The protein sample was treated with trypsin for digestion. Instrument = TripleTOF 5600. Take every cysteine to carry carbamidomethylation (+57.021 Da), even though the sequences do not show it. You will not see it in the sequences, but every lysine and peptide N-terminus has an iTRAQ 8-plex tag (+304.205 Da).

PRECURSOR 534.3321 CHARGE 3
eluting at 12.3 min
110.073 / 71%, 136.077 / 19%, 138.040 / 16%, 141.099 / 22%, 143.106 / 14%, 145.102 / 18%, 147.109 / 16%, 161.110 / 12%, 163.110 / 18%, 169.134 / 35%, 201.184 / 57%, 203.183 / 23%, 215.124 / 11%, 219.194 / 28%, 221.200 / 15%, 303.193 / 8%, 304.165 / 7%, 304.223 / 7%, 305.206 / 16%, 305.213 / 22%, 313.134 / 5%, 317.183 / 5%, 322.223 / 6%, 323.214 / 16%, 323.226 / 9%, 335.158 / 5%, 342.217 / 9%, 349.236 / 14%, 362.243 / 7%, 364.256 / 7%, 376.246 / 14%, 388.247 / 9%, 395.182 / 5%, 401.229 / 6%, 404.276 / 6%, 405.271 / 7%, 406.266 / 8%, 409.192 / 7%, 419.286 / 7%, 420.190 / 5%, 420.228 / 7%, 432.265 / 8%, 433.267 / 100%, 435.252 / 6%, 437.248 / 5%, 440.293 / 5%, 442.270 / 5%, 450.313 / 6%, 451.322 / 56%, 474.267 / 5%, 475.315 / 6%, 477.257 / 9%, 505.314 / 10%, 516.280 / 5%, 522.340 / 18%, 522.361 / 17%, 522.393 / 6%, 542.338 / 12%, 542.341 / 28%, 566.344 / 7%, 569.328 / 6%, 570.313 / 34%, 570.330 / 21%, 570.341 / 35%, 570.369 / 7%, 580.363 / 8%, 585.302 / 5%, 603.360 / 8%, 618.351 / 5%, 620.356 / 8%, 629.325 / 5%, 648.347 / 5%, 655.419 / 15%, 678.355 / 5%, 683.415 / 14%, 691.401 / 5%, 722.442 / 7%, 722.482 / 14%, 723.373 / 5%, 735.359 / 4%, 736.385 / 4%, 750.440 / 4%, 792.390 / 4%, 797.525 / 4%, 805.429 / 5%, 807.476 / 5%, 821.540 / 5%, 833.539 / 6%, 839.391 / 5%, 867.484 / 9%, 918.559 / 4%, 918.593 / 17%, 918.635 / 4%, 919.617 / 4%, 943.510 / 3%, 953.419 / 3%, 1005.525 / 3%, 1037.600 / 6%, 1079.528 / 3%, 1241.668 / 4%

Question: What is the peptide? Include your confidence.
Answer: QHIPVSLAK
Confidence: 99%

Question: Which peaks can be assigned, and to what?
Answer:
- 451.322: y1
- 522.361: y2
- 722.482: y4
- 821.540: y5
- 918.593: y6
- 433.267: b1
- 570.330: b2
- 683.415: b3
- 342.217: b3^2+
- 405.271: a1
- 542.338: a2
- 655.419: a3
- 110.073: imm H
- 305.213: intact tag

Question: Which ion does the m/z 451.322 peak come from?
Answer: The ion at m/z 451.322 is y1, corresponding to the last residue (K), charge 1+.

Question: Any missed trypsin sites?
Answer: No missed cleavages.

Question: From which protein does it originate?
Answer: Probable 6-phosphogluconolactonase (Ahy_A08g037935, A0A445BSF3), residues 83 to 91; number of other genes with the same peptide: 1.